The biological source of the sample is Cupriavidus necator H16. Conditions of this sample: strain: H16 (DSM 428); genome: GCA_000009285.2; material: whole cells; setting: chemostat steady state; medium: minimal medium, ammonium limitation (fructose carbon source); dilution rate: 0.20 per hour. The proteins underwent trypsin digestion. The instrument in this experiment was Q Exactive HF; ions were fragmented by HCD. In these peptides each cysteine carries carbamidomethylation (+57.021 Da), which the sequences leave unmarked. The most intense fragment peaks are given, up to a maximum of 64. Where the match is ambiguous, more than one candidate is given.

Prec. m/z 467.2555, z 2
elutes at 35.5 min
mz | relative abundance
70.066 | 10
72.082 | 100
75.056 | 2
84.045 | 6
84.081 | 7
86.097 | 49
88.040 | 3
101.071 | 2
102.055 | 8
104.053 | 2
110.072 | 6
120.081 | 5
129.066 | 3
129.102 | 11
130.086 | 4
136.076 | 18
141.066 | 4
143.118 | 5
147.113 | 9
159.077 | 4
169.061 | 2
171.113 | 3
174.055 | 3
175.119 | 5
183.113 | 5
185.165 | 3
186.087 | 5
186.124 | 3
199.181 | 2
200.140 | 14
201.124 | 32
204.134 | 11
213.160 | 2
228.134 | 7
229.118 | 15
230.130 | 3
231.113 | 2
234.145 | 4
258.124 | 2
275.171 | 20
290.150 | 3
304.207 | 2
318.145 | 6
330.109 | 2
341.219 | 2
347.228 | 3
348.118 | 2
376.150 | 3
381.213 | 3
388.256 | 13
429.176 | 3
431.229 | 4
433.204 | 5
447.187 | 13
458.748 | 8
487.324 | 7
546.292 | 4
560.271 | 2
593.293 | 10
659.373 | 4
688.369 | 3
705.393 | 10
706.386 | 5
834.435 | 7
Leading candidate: NLIPDYAK [90%]
PTMs: none; Monoisotopic mass: 932.4967 Da; Mass error: -0.3 ppm; Bonds covered: 4 of 7; Protein: Alkyl hydroperoxide reductase AhpD (ahpD, Q0KBM7); Species: Cupriavidus necator
Peak labels:
70.066: immonium P
84.081: immonium K-NH3
86.097: immonium L/I
88.040: immonium D
129.102: y1-H2O+
130.086: y1-NH3+
136.076: immonium Y
147.113: y1+
200.140: a2+
201.124: y2-NH3+
228.134: b2+
341.219: b3+
376.150: internal-PDY
381.213: y3+
447.187: internal-PDYA
593.293: y5+
688.369: y6-H2O+